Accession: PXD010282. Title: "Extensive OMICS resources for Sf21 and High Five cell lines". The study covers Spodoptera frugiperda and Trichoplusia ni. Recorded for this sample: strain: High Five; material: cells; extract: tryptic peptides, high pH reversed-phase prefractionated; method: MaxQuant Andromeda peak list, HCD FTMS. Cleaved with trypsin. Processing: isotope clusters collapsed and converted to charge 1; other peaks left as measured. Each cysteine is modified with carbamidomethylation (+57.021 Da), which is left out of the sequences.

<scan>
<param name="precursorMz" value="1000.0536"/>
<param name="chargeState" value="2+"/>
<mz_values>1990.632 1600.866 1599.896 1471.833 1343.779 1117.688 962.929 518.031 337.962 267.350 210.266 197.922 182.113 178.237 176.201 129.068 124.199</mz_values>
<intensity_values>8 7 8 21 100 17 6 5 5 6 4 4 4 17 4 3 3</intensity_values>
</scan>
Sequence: GAASLGAGAPEPQVLLLHAAR
Confidence in the match: 90%
Mass error: -4.2 ppm | Bonds covered: 5 of 20 | Protein match: Talin-1 isoform X1 (LOC113499982, A0A7E5W6Y1) | Location: 2086-2106 | Organism: Trichoplusia ni | Measured neutral mass: 1998.093 Da | Order not shown by the fragments: G1-A2, A3-L5, G6-A7, G8-A9, P10-E11, P12-R21
Ions assigned:
129.07	b2
1117.69	y10
1343.78	y12
1471.83	y14
1599.90	y16